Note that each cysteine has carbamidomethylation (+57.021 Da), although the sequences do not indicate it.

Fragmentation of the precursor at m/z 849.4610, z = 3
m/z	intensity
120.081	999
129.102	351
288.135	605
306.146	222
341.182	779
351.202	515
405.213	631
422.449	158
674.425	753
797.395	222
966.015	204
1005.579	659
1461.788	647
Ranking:
1. GTFVIVGAPDKPMDLPSFPLIFGK [90%]
PTMs: none
Molecular formula: C122H188N26O31S
Error: -1.7 ppm
Intensity explained: 91%
Bond coverage: 6 of 23
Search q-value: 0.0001
From protein: Enoyl reductase (ER) domain-containing protein (LOC101249426, A0A3Q7FMR9)
Residues: 272-295
Species: Solanum lycopersicum
Neutral mass: 2545.361 Da
Residues the ladder does not order: G1-F3, I5-K11, P12-L15, P16-F18, P19-I21, F22-K24
Fragment matches:
- 351.202: y3
- 674.425: y6
- 1005.579: y9
- 1461.788: y13
- 306.146: b3
- 405.213: b4
- 129.102: y1-H2O
- 288.135: b3-H2O
- 341.182: internal-PDK
- 120.081: Imm-F

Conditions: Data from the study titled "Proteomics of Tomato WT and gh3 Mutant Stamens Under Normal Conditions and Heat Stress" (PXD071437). The sample was obtained from Solanum lycopersicum. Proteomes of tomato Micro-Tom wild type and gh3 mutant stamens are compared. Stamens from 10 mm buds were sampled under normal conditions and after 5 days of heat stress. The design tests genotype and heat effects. Conditions of this sample: strain: Micro-Tom; material: stamens from 10 mm floral buds. Proteolysis was carried out with trypsin. The instrument in this experiment was Q Exactive.